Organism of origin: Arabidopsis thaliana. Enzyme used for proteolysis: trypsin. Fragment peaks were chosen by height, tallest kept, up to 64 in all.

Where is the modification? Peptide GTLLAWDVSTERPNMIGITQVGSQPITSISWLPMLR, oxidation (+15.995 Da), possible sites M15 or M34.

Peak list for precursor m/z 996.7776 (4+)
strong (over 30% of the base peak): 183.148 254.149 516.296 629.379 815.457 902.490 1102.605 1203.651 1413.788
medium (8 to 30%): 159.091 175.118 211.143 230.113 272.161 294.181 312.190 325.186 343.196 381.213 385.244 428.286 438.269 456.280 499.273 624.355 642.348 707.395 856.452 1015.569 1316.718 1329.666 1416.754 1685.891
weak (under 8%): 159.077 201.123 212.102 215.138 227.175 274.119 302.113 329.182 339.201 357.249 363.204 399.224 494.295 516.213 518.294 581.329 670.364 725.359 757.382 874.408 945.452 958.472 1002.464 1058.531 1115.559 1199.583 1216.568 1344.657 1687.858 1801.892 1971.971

The site is M15: GTLLAWDVSTERPNM(ox)IGITQVGSQPITSISWLPMLR. Placement on M15 fits y7 at 902.490, y10 at 1203.651 and y12 at 1413.788; placement on M34 does not.

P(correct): 0.98
Assigned peaks: 175.118: y1 | 516.296: y4 | 629.379: y5 | 815.457: y6 | 902.490: y7 | 1015.569: y8 | 1102.605: y9 | 1203.651: y10 | 1316.718: y11 | 1413.788: y12 | 707.395: y12++ | 1685.891: y15 | 159.077: b2 | 272.161: b3 | 385.244: b4 | 456.280: b5 | 757.382: b7 | 856.452: b8 | 1329.666: b12 | 499.273: y4-NH3 | 254.149: b3-H2O | 438.269: b5-H2O | 624.355: b6-H2O | 357.249: a4 | 428.286: a5 | 183.148: internal PI-CO | 201.123: internal SI | 211.143: internal PI | 212.102: internal PN | 215.138: internal TL | 227.175: internal LL | 230.113: internal TQ | 274.119: internal SW | 294.181: internal PIT-H2O | 302.113: internal WD | 312.190: internal PIT | 325.186: internal ITQ-H2O | 329.182: internal TQV | 339.201: internal QPI | 343.196: internal ITQ | 399.224: internal PITS | 159.091: imm. W